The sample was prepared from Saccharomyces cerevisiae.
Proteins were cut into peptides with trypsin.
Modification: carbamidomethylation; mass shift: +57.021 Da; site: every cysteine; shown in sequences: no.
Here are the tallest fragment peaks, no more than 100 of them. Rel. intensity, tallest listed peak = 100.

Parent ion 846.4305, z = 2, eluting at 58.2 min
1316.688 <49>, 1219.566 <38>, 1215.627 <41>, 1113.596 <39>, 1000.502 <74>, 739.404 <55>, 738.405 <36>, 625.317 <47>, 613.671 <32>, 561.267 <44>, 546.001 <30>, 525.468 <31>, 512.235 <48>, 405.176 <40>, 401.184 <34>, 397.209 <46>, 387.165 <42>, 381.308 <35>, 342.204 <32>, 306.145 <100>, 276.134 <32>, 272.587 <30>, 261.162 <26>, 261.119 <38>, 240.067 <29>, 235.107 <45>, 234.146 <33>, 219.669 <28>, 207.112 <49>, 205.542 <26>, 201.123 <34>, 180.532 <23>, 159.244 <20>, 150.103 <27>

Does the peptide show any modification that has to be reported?
The answer is no.

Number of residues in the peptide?
The peptide is 15 residues long.

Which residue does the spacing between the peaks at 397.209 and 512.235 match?
Gap: 115.026 | Match: aspartate (D) | Residue mass: 115.027

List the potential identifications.
AAYATTLFDILDYSK (confidence 98%)

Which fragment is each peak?
234.146 y2, 397.209 y3, 512.235 y4, 625.317 y5, 738.405 y6, 1000.502 y8, 1113.596 y9, 306.145 b3, 561.267 b6-H2O, 342.204 internal DIL

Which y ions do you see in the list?
y2, y3, y4, y5, y6, y8 and y9.

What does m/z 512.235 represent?
The m/z 512.235 peak is y4, meaning the last 4 residues (DYSK), charge 1+.

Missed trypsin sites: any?
No missed cleavages.